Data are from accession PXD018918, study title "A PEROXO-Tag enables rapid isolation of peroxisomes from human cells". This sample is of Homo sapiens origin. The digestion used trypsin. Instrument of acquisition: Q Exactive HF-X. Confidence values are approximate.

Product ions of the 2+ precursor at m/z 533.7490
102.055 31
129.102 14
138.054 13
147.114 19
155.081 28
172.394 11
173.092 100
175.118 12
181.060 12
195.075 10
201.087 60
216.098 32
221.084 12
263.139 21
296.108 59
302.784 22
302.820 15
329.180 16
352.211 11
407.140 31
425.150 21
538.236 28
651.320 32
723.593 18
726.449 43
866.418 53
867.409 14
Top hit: AESQLLEC[Methylthio]K [99%]
Modified residues: methylthio (MMTS) blocking on C8
Monoisotopic mass: 1065.4835 Da
Error: -0.0 ppm
Stretches of unproven order: A1-E2, S3-Q4
Fragment ions:
immonium E: 102.055
y1-H2O+: 129.102
y1+: 147.114
a2+: 173.092
b2+: 201.087
internal-SQ: 216.098
y2+: 296.108
internal-SQL: 329.180
y3-H2O+: 407.140
y3+: 425.150
y4+: 538.236
y5+: 651.320
y7+: 866.418